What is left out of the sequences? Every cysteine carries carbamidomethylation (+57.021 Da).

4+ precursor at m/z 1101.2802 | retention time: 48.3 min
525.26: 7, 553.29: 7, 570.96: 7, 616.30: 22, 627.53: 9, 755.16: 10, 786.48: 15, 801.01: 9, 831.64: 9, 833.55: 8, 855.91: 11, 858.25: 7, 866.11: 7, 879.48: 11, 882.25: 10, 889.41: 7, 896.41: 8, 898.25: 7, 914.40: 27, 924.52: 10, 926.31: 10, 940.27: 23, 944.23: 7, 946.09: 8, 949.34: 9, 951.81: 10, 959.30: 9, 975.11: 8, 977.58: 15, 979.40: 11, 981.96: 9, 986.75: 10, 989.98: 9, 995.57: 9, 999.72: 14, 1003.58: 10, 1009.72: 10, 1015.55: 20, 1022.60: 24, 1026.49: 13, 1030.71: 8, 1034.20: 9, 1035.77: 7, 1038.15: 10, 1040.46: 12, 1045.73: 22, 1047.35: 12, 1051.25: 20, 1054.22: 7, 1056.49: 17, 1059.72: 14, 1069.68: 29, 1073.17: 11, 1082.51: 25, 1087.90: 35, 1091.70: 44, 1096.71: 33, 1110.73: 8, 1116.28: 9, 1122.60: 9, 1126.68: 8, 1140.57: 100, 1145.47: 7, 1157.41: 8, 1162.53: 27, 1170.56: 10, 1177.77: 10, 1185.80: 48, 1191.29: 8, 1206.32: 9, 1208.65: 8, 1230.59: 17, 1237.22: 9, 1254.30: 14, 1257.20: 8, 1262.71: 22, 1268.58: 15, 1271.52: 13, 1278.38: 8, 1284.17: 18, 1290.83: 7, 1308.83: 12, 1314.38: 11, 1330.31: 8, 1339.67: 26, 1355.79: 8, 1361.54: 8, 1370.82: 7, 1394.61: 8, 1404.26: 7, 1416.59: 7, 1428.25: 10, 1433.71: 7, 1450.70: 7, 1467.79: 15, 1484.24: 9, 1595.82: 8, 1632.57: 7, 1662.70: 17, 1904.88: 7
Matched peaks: 616.30 y6, 786.48 y8 +GL, 914.40 y9 +Q, 1140.57 y11 +PE, 570.96 y11++, 1268.58 y12 +Q, 1339.67 y13 +A, 1467.79 y14 +Q, 1595.82 y15 +K, 855.91 y16++ +D, 1073.17 y20++, 1185.80 y22++ +PK, 1314.38 y24++ +EK, 1370.82 y25++ +I, 1428.25 y26++ +D, 1284.17 y34+++, 553.29 b5, 1056.49 b9, 1170.56 b10 +N, 1271.52 b11 +T, 1662.70 b14 +YLD, 1904.88 b16 +IE, 1262.71 b21++, 1404.26 b24++ +PAD, 979.40 b25+++ +K, 1026.49 y10-NH3, 1122.60 y11-H2O, 1450.70 y14-NH3, 1416.59 b12-H2O, 525.26 a5, 1096.71 precursor-H2O++++
First choice: SLTNHSDWDNTYLDIEKPKEHPADKQAQPEQGLPEASGR
Confidence: confident
Also possible: none
Modified residues: none
Elemental formula: C189H289N55O67
Error: +0.4 ppm
Explained intensity: 40%
Bonds covered: 20 of 38
Organism: Pogona vitticeps

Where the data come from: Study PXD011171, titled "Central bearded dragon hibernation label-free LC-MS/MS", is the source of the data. Species of origin: Pogona vitticeps. Peptides were generated by digestion with trypsin. Instrument of acquisition: Orbitrap Fusion Lumos. Fragment tolerance: 0.5 m/z.